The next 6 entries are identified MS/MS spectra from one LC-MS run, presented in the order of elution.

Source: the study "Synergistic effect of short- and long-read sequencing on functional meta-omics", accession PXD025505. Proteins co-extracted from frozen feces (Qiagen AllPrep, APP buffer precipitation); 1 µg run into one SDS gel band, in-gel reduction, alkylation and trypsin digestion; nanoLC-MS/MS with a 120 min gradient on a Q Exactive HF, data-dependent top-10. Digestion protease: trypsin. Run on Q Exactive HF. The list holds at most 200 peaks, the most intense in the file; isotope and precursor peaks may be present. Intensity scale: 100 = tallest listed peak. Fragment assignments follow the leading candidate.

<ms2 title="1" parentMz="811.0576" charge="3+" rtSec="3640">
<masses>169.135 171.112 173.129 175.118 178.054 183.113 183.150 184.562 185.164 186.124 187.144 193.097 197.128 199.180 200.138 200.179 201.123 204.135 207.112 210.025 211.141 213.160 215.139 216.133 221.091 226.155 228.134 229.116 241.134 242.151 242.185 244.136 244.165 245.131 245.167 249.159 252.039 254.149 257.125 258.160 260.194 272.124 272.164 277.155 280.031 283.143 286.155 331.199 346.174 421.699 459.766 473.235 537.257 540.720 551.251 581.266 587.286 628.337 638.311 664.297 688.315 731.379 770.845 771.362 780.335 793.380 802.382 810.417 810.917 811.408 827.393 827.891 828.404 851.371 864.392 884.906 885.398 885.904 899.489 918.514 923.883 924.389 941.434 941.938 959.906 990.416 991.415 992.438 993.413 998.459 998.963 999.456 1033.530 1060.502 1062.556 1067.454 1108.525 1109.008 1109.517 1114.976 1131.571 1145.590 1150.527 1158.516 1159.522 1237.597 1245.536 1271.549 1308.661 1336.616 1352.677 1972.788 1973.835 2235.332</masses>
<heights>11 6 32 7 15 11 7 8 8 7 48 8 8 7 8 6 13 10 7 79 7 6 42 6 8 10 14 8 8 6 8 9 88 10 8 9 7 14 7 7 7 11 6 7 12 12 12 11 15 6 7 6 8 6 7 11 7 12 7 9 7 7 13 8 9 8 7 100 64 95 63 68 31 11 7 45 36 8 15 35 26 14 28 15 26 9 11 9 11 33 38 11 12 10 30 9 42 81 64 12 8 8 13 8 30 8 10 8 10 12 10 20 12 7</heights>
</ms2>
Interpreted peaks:
m/z 244.165: y_2 +PK
m/z 688.315: y_6
m/z 851.371: y_7 +Y
m/z 1158.516: y_10 +SGY
m/z 770.845: y_13^2 +RPE
m/z 827.393: y_14^2 +I
m/z 884.906: y_15^2 +D
m/z 941.434: y_16^2 +I
m/z 998.459: y_17^2 +N
m/z 1108.525: y_19^2 +GY
m/z 215.139: b_2 +LT
m/z 272.164: b_3 +G
m/z 226.155: y_2-18
m/z 1150.527: y_20-17^2
m/z 197.128: b_2-18
m/z 254.149: b_3-18
m/z 187.144: a_2
m/z 245.167: y_2+i
m/z 827.891: y_14^2+i
m/z 941.938: y_16^2+i
m/z 998.963: y_17^2+i
m/z 1159.522: y_10+i
Top candidate: LTGYNIDIRPESGYYGEEEPK with an M+1 precursor
Assignment confidence: 95%
Modified residues: none | Intensity explained: 31% | Cleavages seen: 11 of 20 | Order not fixed by the main ion series: L1-T2, R9-E11, S12-Y14, G16-E19, P20-K21

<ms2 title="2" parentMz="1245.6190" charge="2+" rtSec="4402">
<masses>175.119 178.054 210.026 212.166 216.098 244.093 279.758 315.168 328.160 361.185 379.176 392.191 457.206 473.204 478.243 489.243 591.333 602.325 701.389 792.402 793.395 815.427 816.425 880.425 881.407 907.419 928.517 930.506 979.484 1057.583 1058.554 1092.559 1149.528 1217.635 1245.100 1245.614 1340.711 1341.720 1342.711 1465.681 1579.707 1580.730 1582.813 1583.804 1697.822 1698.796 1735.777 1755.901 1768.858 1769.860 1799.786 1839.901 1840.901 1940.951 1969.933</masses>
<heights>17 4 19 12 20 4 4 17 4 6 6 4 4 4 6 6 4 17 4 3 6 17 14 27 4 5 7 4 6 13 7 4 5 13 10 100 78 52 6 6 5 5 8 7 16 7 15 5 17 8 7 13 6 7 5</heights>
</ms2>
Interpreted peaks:
m/z 175.119: y_1 +R
m/z 361.185: y_3 +GE
m/z 489.243: y_4 +Q
m/z 602.325: y_5 +L
m/z 701.389: y_6 +V
m/z 815.427: y_7 +N
m/z 928.517: y_8 +I
m/z 1057.583: y_9 +E
m/z 1340.711: y_12 +PSV
m/z 1582.813: y_14 +NQ
m/z 1697.822: y_15 +D
m/z 1768.858: y_16 +A
m/z 1839.901: y_17 +A
m/z 1940.951: y_18 +T
m/z 216.098: b_2 +SQ
m/z 315.168: b_3 +V
m/z 792.402: b_8
m/z 907.419: b_9 +D
m/z 1149.528: b_11 +NQ
m/z 816.425: y_7+i
m/z 1341.720: y_12+i
m/z 1583.804: y_14+i
m/z 1769.860: y_16+i
m/z 1840.901: y_17+i
Top candidate: SQVFSTAADNQPSVEINVLQGER with an M+1 precursor
Assignment confidence: 99%
Modified residues: none | Intensity explained: 53% | Cleavages seen: 16 of 22 | Order not fixed by the main ion series: S1-Q2, F4-S5, N10-Q11, P12-V14, G21-E22

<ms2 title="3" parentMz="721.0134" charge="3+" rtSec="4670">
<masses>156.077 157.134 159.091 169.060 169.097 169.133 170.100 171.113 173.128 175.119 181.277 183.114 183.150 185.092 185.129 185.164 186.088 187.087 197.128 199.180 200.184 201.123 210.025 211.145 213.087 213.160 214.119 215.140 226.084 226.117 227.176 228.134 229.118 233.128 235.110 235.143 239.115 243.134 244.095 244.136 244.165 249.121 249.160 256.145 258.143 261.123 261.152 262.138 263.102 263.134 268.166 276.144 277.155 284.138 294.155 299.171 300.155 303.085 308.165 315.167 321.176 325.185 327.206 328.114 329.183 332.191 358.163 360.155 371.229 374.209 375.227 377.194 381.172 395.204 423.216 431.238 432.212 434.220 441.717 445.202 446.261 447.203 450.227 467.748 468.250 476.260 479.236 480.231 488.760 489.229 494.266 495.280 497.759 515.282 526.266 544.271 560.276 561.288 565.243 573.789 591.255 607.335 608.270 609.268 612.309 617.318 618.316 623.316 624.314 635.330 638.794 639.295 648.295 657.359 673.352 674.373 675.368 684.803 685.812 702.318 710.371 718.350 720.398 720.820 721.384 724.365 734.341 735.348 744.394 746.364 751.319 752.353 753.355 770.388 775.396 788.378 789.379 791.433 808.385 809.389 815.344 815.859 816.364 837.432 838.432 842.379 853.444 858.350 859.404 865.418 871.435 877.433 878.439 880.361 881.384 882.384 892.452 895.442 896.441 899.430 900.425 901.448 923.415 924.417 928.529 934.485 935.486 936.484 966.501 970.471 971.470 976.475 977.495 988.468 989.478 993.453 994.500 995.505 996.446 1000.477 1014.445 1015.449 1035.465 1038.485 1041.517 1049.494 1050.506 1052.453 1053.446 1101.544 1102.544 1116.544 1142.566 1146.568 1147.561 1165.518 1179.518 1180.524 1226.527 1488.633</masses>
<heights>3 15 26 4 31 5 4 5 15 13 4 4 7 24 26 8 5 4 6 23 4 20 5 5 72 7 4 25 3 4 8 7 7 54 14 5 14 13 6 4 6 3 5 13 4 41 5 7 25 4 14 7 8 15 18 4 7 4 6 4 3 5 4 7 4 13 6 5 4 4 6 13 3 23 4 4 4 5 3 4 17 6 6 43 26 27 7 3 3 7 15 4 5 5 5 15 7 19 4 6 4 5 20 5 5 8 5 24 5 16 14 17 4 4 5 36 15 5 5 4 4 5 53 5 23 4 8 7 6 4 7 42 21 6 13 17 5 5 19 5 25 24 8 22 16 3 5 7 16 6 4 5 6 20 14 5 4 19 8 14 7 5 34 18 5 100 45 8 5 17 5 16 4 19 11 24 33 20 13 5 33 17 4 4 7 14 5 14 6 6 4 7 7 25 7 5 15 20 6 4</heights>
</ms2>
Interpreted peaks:
m/z 262.138: y_2 +DK
m/z 375.227: y_3 +L
m/z 446.261: y_4 +A
m/z 561.288: y_5 +D
m/z 674.373: y_6 +L
m/z 837.432: y_7 +Y
m/z 934.485: y_8 +P
m/z 467.748: y_8^2
m/z 1049.494: y_9 +D
m/z 1146.568: y_10 +P
m/z 573.789: y_10^2
m/z 294.155: b_3 +GVH
m/z 395.204: b_4 +T
m/z 494.266: b_5 +V
m/z 623.316: b_6 +E
m/z 752.353: b_7 +E
m/z 899.430: b_8 +F
m/z 1014.445: b_9 +D
m/z 1226.527: b_11 +PD
m/z 544.271: y_5-17
m/z 993.453: y_17-18^2
m/z 276.144: b_3-18
m/z 377.194: b_4-18
m/z 476.260: b_5-18
m/z 734.341: b_7-18
m/z 996.446: b_9-18
m/z 724.365: a_7
m/z 871.435: a_8
m/z 300.155: int LDA
m/z 328.114: int DPD
m/z 358.163: int VEE
m/z 360.155: int FDP
m/z 374.209: int PYL
m/z 560.276: int PYLDA
m/z 673.352: int PYLDAL
m/z 468.250: y_8^2+i
m/z 624.314: b_6+i
m/z 735.348: b_7-18+i
m/z 753.355: b_7+i
m/z 838.432: y_7+i
m/z 935.486: y_8+i
m/z 936.484: y_8+2i
m/z 1015.449: b_9+i
m/z 1050.506: y_9+i
Top candidate: GVHTVEEFDPDPYLDALDK with an M+1 precursor
Assignment confidence: 99%
Modified residues: none | Intensity explained: 33% | Cleavages seen: 15 of 18 | Order not fixed by the main ion series: G1-H3, D18-K19

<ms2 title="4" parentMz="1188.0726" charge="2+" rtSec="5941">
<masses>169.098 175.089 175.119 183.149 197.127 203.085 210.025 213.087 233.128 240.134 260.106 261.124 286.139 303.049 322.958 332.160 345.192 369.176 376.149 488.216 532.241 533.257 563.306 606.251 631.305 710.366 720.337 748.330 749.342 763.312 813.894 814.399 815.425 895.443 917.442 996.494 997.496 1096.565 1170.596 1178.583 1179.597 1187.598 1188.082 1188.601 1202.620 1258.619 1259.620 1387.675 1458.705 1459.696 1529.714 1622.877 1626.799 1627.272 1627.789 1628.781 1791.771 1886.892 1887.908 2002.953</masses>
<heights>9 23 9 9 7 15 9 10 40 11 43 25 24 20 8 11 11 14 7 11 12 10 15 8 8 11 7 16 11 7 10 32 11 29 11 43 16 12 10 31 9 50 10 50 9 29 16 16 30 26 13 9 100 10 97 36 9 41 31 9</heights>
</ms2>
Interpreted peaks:
m/z 563.306: y_5
m/z 710.366: y_6 +F
m/z 895.443: y_8 +NA
m/z 996.494: y_9 +T
m/z 1258.619: y_11 +YV
m/z 1387.675: y_12 +E
m/z 1458.705: y_13 +A
m/z 1529.714: y_14 +A
m/z 1626.799: y_15 +P
m/z 813.894: y_15^2
m/z 1886.892: y_17 +PY
m/z 203.085: b_2 +AM
m/z 260.106: b_3 +G
m/z 488.216: b_5 +ID
m/z 748.330: b_7 +PY
m/z 175.089: a_2
m/z 720.337: a_7
m/z 1178.583: precursor-18^2
m/z 169.098: int PA
m/z 213.087: int DP
m/z 233.128: int PY-28
m/z 240.134: int PAA
m/z 261.124: int PY
m/z 286.139: int GID
m/z 332.160: int YPA
m/z 369.176: int PAAE
m/z 376.149: int DPY
m/z 532.241: int PAAEY
m/z 631.305: int PAAEYV
m/z 814.399: y_15^2+i
m/z 997.496: y_9+i
m/z 1259.620: y_11+i
m/z 1459.696: y_13+i
m/z 1627.789: y_15+i
m/z 1628.781: y_15+2i
m/z 1887.908: y_17+i
Top candidate: AMGIDPYPAAEYVTNAFSTDIK with an M+1 precursor
Assignment confidence: 99%
Modified residues: none | Intensity explained: 74% | Cleavages seen: 12 of 21 | Order not fixed by the main ion series: A1-M2, I4-D5, P6-Y7, Y12-V13, N15-A16, S18-K22

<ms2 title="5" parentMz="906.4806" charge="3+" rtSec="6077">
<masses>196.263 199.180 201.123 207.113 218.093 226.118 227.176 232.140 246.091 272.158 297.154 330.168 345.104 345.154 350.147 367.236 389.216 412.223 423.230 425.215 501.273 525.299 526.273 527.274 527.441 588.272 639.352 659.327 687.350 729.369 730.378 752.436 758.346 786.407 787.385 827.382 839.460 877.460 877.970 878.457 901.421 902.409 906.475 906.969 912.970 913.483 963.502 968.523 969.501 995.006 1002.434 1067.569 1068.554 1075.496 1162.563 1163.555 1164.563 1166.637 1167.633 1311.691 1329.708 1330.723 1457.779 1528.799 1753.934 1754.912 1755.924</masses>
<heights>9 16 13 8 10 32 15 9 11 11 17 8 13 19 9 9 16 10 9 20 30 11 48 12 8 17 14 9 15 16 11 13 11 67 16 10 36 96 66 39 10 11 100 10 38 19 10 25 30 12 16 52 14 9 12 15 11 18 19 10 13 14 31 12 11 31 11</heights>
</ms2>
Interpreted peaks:
m/z 389.216: y_3 +NQK
m/z 526.273: y_4 +H
m/z 639.352: y_5 +I
m/z 752.436: y_6 +I
m/z 839.460: y_7 +S
m/z 968.523: y_8 +E
m/z 1067.569: y_9 +V
m/z 1166.637: y_10 +V
m/z 1329.708: y_11 +Y
m/z 1457.779: y_13 +GA
m/z 1528.799: y_14 +A
m/z 1753.934: y_17 +PGA
m/z 877.460: y_17^2
m/z 912.970: y_18^2 +A
m/z 227.176: b_2 +LL
m/z 963.502: b_9
m/z 1311.691: y_11-18
m/z 367.236: b_4-18
m/z 525.299: b_6-18
m/z 199.180: a_2
m/z 201.123: int SI
m/z 226.118: int APG
m/z 272.158: int LGT
m/z 297.154: int APGA
m/z 345.154: int SAW
m/z 350.147: int WY
m/z 425.215: int PGAAGA
m/z 527.274: y_4+i
m/z 1167.633: y_10+i
m/z 1330.723: y_11+i
Top candidate: LLGTSAWYAPGAAGAYVVESIIHNQK with an M+1 precursor
Assignment confidence: 99%
Modified residues: none | Intensity explained: 48% | Cleavages seen: 14 of 25 | Order not fixed by the main ion series: G3-Y8, P10-A12, G14-A15, N24-K26

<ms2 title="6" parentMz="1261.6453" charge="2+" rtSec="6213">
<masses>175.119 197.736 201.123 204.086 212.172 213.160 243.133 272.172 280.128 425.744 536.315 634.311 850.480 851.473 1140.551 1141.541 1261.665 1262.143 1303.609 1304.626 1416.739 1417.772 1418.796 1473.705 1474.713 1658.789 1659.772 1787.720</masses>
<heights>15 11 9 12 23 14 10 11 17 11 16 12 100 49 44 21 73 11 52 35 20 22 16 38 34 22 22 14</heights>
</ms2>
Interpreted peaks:
m/z 175.119: y_1 +R
m/z 536.315: y_4 +FIT
m/z 1140.551: y_9
m/z 1303.609: y_10 +Y
m/z 1473.705: y_12 +GI
m/z 1658.789: y_14 +NA
m/z 213.160: b_2 +LV
m/z 634.311: y_5-17
m/z 1474.713: y_12+i
Top candidate: LVLATTTYNAGIYPFMNDFITR with an M+1 precursor
Assignment confidence: 90%
Modified residues: none | Intensity explained: 34% | Cleavages seen: 7 of 21 | Order not fixed by the main ion series: L1-V2, L3-Y8, N9-A10, G11-I12, P14-D18, F19-T21